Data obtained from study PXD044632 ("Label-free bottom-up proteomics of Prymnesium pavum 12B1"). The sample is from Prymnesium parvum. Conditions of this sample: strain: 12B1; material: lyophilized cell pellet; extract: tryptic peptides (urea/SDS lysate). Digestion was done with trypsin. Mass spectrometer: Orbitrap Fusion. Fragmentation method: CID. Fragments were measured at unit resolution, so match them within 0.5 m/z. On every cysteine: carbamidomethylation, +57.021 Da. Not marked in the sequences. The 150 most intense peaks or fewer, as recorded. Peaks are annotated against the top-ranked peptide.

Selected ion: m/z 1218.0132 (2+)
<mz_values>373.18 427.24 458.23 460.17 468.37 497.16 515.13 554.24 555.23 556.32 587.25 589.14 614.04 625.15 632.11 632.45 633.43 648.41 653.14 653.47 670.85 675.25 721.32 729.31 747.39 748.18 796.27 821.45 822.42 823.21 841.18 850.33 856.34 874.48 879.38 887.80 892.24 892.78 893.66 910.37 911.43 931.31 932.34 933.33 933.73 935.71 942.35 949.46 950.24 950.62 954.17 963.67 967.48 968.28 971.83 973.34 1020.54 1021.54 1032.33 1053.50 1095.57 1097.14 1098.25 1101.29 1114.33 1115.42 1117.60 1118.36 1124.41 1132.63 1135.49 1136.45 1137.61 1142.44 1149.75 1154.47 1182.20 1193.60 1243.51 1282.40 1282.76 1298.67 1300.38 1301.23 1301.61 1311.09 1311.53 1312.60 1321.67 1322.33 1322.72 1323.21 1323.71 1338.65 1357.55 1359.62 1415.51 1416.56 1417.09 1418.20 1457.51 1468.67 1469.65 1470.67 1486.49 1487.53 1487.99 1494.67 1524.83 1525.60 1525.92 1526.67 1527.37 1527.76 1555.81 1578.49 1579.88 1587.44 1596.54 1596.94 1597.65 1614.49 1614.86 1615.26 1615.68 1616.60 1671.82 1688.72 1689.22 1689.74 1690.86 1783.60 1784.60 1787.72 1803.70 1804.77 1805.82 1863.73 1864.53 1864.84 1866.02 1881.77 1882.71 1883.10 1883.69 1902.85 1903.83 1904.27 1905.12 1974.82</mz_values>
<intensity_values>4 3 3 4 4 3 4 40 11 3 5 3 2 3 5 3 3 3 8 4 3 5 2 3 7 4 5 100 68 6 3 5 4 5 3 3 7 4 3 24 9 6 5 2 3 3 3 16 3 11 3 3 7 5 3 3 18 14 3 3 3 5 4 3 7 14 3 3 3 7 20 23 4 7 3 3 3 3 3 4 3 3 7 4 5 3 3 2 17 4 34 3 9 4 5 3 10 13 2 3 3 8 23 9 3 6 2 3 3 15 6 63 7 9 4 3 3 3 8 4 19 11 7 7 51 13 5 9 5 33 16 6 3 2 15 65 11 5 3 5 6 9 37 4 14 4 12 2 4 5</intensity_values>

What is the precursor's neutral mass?
It is 2434.012 Da, since (m/z − 1.00728) × 2 gives that value.

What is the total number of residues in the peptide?
A total of 22 residues.

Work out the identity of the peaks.
373.18 (y_3-H2O) | 515.13 (b_6-H2O) | 554.24 (y_4) | 555.23 (y_4 isotope) | 729.31 (b_8-H2O) | 747.39 (b_8) | 821.45 (y_7) | 822.42 (y_7 isotope) | 892.24 (b_9-H2O) | 910.37 (b_9) | 911.43 (b_9 isotope) | 949.46 (y_8) | 967.48 (b_10) | 1020.54 (y_9) | 1021.54 (y_9 isotope) | 1117.60 (y_10-H2O) | 1135.49 (y_10) | 1321.67 (y_11) | 1415.51 (b_13) | 1486.49 (b_14) | 1525.60 (y_13) | 1596.54 (b_15-H2O) | 1597.65 (b_15-NH3) | 1614.49 (b_15) | 1688.72 (y_14) | 1803.70 (y_15) | 1863.73 (b_18-H2O) | 1881.77 (b_18) | 1902.85 (y_16)

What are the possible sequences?
GDSSDAVDYGFWDAQPAVYEDK
Confidence: near certain, 99%

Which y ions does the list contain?
y4, y7, y8, y9, y10, y11, y13, y14, y15 and y16.

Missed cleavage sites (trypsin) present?
Missed cleavages: none.